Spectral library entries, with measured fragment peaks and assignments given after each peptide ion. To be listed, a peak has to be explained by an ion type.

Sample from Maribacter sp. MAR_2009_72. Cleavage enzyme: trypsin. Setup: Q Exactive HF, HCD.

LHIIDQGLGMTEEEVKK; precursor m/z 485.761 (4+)
#1 '1050.518': 25 "y9"
#2 '862.449': 92 "y7"
#3 '777.426': 52 "b7"
#4 '761.404': 44 "y6"
#5 '760.401': 24 "b7-NH3"
#6 '759.415': 14 "b7-H2O"
#7 '749.431': 8 "a7"
#8 '743.398': 13 "y6-H2O"
#9 '666.332': 6 "y12-NH3^2+"
#10 '632.361': 42 "y5"
#11 '614.353': 8 "y5-H2O"
#12 '610.816': 17 "y11^2+"
#13 '592.346': 45 "b5"
#14 '582.298': 10 "y10^2+"
#15 '525.760': 85 "y9^2+"
#16 '516.756': 19 "y9-H2O^2+"
#17 '503.318': 13 "y4"
#18 '497.252': 15 "y8^2+"
#19 '489.181': 11 "int TEEE"
#20 '488.243': 7 "y8-H2O^2+"
#21 '479.261': 16 "int HIID"
#22 '477.321': 21 "b4"
#23 '431.729': 40 "y7^2+"
#24 '422.725': 14 "y7-H2O^2+"
#25 '381.209': 7 "y6^2+"
#26 '374.277': 12 "y3"
#27 '364.234': 89 "b3"
#28 '351.701': 6 "b6-H2O^2+"
#29 '296.677': 7 "b5^2+"
#30 '290.117': 11 "int GMT"
#31 '275.208': 30 "y2"
#32 '259.092': 9 "int EE"
#33 '251.150': 100 "b2"
#34 '231.098': 15 "int TE"
#35 '228.171': 8 "int VK"
#36 '228.135': 19 "int GLG"
#37 '227.176': 8 "int II"
#38 '223.155': 14 "a2"
#39 '213.088': 6 "int TE-H2O"
#40 '203.101': 12 "int TE-CO"
#41 '199.180': 8 "int II-CO"
#42 '189.070': 25 "int GM"
#43 '171.113': 16 "int GL"
#44 '161.074': 39 "int GM-CO"
#45 '147.113': 48 "y1"
#46 '143.117': 34 "int GL-CO"
Match probability: 0.99

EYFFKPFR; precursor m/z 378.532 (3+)
#1 '694.400': 7 "y5"
#2 '547.336': 18 "y4"
#3 '421.239': 11 "y6^2+"
#4 '419.240': 66 "y3"
#5 '402.214': 3 "y3-NH3"
#6 '401.228': 2 "y3-H2O"
#7 '347.704': 9 "y5^2+"
#8 '322.186': 3 "y2"
#9 '295.142': 3 "int FF"
#10 '281.163': 2 "y6^3+"
#11 '276.171': 7 "int FK"
#12 '274.171': 8 "y4^2+"
#13 '267.149': 13 "int FF-CO"
#14 '265.657': 5 "y4-NH3^2+"
#15 '265.117': 5 "a2"
#16 '210.123': 3 "y3^2+"
#17 '175.119': 11 "y1"
#18 '136.076': 28 "Imm-Y"
#19 '120.081': 100 "Imm-F"
#20 '102.055': 2 "a1"
#21 '84.081': 19 "Imm-K-NH3"
#22 '84.045': 9 "Imm-E-H2O"
Match probability: 0.99

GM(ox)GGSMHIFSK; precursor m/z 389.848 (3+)
#1 '762.390': 2 "y6"
#2 '631.356': 6 "y5"
#3 '610.236': 2 "b7-CH4SO"
#4 '494.302': 7 "y4"
#5 '482.244': 7 "y9^2+"
#6 '453.730': 3 "y8^2+"
#7 '425.215': 4 "y7^2+"
#8 '416.214': 2 "y7-H2O^2+"
#9 '381.702': 2 "y6^2+"
#10 '381.214': 10 "y3"
#11 '368.512': 3 "p-CH4SO^3+"
#12 '363.203': 2 "y3-H2O"
#13 '316.182': 7 "y5^2+"
#14 '234.144': 9 "y2"
#15 '216.135': 3 "y2-H2O"
#16 '205.064': 3 "b2"
#17 '202.083': 4 "int GGS"
#18 '198.087': 3 "b3-CH4SO"
#19 '147.113': 47 "y1"
#20 '141.065': 9 "b2-CH4SO"
#21 '130.086': 28 "y1-NH3"
#22 '129.102': 44 "y1-H2O"
#23 '120.081': 23 "Imm-F"
#24 '110.071': 44 "Imm-H"
#25 '104.053': 7 "Imm-M"
#26 '86.097': 100 "Imm-L/I"
#27 '84.081': 40 "Imm-K-NH3"
Match probability: 0.99

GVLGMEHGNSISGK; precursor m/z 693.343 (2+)
#1 '1229.592': 17 "y12"
#2 '1164.547': 8 "b12-H2O"
#3 '1116.498': 45 "y11"
#4 '1077.526': 11 "b11-H2O"
#5 '1059.482': 18 "y10"
#6 '928.448': 24 "y9"
#7 '910.435': 10 "y9-H2O"
#8 '895.398': 12 "b9"
#9 '799.405': 45 "y8"
#10 '724.340': 15 "b7"
#11 '684.336': 11 "p-H2O^2+"
#12 '662.347': 42 "y7"
#13 '615.300': 65 "y12^2+"
#14 '605.326': 9 "y6"
#15 '558.759': 48 "y11^2+"
#16 '530.242': 13 "y10^2+"
#17 '400.208': 8 "y8^2+"
#18 '327.198': 14 "b4"
#19 '291.165': 56 "y3"
#20 '204.134': 29 "y2"
#21 '186.123': 9 "y2-H2O"
#22 '157.097': 21 "b2"
#23 '147.113': 26 "y1"
#24 '130.086': 12 "y1-NH3"
#25 '129.102': 100 "a2"
Match probability: 0.99